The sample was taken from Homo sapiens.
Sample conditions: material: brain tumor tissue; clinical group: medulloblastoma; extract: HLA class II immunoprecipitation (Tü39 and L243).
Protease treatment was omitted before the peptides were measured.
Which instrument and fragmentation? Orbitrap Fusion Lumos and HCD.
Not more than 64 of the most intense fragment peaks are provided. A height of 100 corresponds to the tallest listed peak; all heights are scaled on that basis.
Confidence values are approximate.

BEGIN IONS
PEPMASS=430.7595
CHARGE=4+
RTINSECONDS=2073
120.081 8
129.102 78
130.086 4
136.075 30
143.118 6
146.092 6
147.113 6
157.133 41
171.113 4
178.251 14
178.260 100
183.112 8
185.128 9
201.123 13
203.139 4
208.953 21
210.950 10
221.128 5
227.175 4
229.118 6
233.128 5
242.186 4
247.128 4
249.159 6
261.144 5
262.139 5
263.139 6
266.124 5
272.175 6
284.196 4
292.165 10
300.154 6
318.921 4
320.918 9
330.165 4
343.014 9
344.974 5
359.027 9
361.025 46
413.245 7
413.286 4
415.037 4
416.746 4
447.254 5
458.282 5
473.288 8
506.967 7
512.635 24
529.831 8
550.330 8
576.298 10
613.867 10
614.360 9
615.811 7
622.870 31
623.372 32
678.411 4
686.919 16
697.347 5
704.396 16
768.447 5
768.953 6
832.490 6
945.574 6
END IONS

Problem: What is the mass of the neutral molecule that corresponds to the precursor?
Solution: 1719.009 Da, i.e. (m/z − 1.00728) × 4.

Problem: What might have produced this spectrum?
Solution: ALYKWLLKKEGKDK
Posterior probability: 0.99

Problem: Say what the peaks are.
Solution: 129.102 -> y1-H2O | 130.086 -> y1-NH3 | 136.075 -> imm. Y | 147.113 -> y1 | 157.133 -> a2 | 185.128 -> b2 | 262.139 -> y2 | 416.746 -> y7(2+) | 447.254 -> y4 | 458.282 -> y11(3+) | 473.288 -> y8(2+) | 512.635 -> y12(3+) | 529.831 -> y9(2+) | 550.330 -> y13(3+) | 576.298 -> y5 | 613.867 -> y10-H2O(2+) | 614.360 -> y10-NH3(2+) | 622.870 -> y10(2+) | 623.372 -> y10(2+) M+1 | 678.411 -> y11-NH3(2+) | 686.919 -> y11(2+) | 704.396 -> y6 | 768.447 -> y12(2+) | 768.953 -> y12(2+) M+1 | 832.490 -> y7 | 945.574 -> y8

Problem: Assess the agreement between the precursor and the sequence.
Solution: Theoretical m/z = 430.7594, thus error = +0.3 ppm.